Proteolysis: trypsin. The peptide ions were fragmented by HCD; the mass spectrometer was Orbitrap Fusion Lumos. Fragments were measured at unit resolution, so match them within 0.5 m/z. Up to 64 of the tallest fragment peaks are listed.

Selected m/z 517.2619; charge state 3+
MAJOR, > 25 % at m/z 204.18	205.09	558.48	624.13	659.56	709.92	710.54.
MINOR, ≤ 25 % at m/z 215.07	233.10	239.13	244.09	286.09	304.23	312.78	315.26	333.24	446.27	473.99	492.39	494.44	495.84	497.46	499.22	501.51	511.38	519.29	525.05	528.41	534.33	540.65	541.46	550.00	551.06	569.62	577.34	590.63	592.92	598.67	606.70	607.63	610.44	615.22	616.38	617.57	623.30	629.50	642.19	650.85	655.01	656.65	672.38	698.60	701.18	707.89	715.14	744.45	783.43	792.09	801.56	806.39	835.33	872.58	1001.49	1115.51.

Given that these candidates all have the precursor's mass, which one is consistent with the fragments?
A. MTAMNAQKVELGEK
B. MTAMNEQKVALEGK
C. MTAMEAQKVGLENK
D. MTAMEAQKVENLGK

Chosen: B (MTAMNEQKVALEGK). Tally of matched b and y ions: 11 for A, 16 for B, 9 for C and 11 for D.

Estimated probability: 0.99
Assignments: y2 at 204.18 | a2 at 205.09 | b2-H2O at 215.07 | b2 at 233.10 | b3-H2O at 286.09 | b3 at 304.23 | y3-H2O at 315.26 | y3 at 333.24 | y4 at 446.27 | y13^3+ at 473.99 | y9-H2O^2+ at 492.39 | y5-H2O at 499.22 | y9^2+ at 501.51 | prec-H2O^3+ at 511.38 | y10^2+ at 558.48 | y6 at 616.38 | y6 M+1 at 617.57 | y11^2+ at 624.13 | y12^2+ at 659.56 | y13^2+ at 709.92 | y7 at 744.45 | b7 at 806.39 | y8 at 872.58 | y9 at 1001.49 | y10 at 1115.51